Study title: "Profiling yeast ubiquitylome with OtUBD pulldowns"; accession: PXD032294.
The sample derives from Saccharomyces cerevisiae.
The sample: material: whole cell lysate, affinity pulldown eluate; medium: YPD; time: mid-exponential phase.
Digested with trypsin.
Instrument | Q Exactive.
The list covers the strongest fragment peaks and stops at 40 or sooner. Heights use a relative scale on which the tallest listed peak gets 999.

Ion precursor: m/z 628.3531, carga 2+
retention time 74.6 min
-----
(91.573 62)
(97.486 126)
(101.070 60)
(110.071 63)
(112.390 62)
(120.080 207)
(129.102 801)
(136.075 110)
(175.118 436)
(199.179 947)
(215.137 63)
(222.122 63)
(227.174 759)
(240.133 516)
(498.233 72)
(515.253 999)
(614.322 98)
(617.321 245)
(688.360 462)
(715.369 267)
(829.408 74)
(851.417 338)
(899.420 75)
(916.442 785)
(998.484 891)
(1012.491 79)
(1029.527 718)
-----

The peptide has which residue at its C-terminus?
Arginine, i.e. R.

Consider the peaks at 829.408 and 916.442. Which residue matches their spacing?
Between the peaks lies a gap of 87.034, matching serine (S), for which the residue mass is 87.032.

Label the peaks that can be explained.
175.12 is y1 +R, 515.25 is y4 +PQD, 614.32 is y5 +V, 715.37 is y6 +T, 829.41 is y7 +N, 916.44 is y8 +S, 1029.53 is y9 +I, 227.17 is b2 +LI, 899.42 is y8-NH3, 1012.49 is y9-NH3, 199.18 is a2, 101.07 is imm(Q)

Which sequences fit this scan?
LIISNTVPQDR
Confidence: very high, 99%
Probable second peptide in the scan: EKFYAELAER (2+, m/z 628.32): 617.32 is y5, 688.36 is y6, 851.42 is y7, 998.48 is y8